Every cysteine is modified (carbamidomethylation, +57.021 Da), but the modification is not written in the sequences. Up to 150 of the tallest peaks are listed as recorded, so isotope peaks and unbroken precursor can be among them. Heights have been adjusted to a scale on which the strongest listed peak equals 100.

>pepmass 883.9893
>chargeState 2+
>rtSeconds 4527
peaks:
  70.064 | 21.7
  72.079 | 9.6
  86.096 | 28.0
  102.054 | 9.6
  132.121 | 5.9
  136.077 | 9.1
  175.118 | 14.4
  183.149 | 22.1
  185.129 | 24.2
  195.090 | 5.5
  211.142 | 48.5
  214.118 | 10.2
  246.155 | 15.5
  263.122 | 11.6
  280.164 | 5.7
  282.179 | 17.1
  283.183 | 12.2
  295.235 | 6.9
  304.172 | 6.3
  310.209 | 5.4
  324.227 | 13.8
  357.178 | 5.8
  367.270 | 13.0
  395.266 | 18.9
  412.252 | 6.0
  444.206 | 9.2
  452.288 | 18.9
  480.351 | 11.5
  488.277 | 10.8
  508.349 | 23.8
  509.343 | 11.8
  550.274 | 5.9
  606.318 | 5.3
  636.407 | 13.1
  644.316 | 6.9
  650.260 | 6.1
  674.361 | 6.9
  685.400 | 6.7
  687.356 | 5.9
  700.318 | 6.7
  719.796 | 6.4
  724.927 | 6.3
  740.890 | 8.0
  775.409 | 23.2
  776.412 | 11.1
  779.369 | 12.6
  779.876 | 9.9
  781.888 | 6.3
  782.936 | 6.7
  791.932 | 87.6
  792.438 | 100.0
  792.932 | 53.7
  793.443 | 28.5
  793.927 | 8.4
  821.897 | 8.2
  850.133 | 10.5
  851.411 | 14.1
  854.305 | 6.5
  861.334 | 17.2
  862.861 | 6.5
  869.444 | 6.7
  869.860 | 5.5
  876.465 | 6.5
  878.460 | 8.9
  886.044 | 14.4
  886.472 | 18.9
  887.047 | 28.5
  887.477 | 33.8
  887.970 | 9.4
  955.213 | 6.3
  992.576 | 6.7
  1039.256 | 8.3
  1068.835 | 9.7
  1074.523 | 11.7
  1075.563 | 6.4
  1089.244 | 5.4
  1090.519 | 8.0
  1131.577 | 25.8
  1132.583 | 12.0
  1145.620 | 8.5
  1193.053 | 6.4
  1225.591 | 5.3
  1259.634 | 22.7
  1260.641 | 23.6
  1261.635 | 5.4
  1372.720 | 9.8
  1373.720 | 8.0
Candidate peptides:
- LAPLLQGDALTWLEAR, probability 0.99
Molecular formula: C81H131N21O23 | Precursor mass error: -4.9 ppm | Backbone bonds with an ion: 10 of 15 | Protein: Aminopeptidase P family protein (HU747_24085, A0ABR6VDQ1) | Residues: 583-598 | Residues whose order the peaks leave open: L1-A2, G7-L10, L13-E14
Identified fragments: 70.06 is Imm-P, 86.10 is Imm-L/I, 102.05 is Imm-E, 175.12 is y(1)+, 185.13 is b(2)+, 246.16 is y(2)+, 282.18 is b(3)+, 324.23 is int(PLL), 357.18 is int(GDAL), 367.27 is a(4)+, 395.27 is b(4)+, 412.25 is int(LLQG), 452.29 is int(PLLQ), 480.35 is a(5)+, 488.28 is y(4)+, 508.35 is b(5)+, 636.41 is b(6)+, 674.36 is y(5)+, 775.41 is y(6)+, 776.41 is y(6)+ isotope, 791.93 is y(14)++, 792.44 is y(14)++ isotope, 992.58 is b(10)+, 1131.58 is y(10)+, 1132.58 is y(10)+ isotope, 1259.63 is y(11)+, 1260.64 is y(11)+ isotope, 1261.64 is y(11)+ 2nd isotope, 1372.72 is y(12)+, 1373.72 is y(12)+ isotope

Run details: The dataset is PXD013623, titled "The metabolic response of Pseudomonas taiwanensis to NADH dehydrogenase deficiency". The sample comes from Pseudomonas taiwanensis. Sample conditions: strain: VLB120; material: cells. Protein digestion was performed with trypsin. The mass spectrometer was 6550 iFunnel Q-TOF LC/MS.